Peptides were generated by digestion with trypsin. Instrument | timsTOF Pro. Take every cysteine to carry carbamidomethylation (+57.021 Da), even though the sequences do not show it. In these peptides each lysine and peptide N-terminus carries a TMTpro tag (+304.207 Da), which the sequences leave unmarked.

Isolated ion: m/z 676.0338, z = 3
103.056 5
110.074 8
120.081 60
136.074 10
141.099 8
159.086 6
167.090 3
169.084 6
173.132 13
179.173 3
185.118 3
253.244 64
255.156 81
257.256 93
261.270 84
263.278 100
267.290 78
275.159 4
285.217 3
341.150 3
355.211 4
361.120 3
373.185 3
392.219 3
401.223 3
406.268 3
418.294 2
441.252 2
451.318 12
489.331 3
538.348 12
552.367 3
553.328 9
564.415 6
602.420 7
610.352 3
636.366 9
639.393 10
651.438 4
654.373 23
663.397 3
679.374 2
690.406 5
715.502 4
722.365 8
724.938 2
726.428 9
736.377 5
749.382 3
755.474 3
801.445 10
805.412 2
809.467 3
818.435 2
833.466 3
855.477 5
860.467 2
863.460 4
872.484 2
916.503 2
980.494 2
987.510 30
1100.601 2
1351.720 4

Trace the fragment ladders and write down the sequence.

The precursor at m/z 676.0338 with charge 3+ has a neutral mass of 2025.080 Da.

y series from the C-terminal end, starting value H2O + H+ (19.018):
y1 451.318: +432.300 = K(+304.21)
y2 538.348: +87.030 = S
y3 639.393: +101.045 = T
y4 726.428: +87.035 = S
y5 855.477: +129.049 = E
Last y ion to whole peptide (MH+): 1170.61 = unidentified residues

b series, reading in from the N-terminus, initial value a proton (1.007):
b1 406.268: +405.261 = T with the terminal +304.21
b2 553.328: +147.060 = F
b3 654.373: +101.045 = T
b4 801.445: +147.072 = F
b5 872.484: +71.039 = A
b6 987.510: +115.026 = D
b7 1100.601: +113.091 = L/I

Given the precursor mass, the b ion at 1100.601 and the y ion at 855.477 break bonds that are 71.02 apart: A

Matched peptide: TFTFADLAESTSK. Calculated mass: 2025.092 Da. Note that the steps do not separate L from I.

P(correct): 0.99
What each peak is:
451.318	y1
538.348	y2
639.393	y3
726.428	y4
855.477	y5
406.268	b1
553.328	b2
654.373	b3
801.445	b4
872.484	b5
987.510	b6
1100.601	b7
355.211	y4-NH3++
636.366	b3-H2O
120.081	immonium F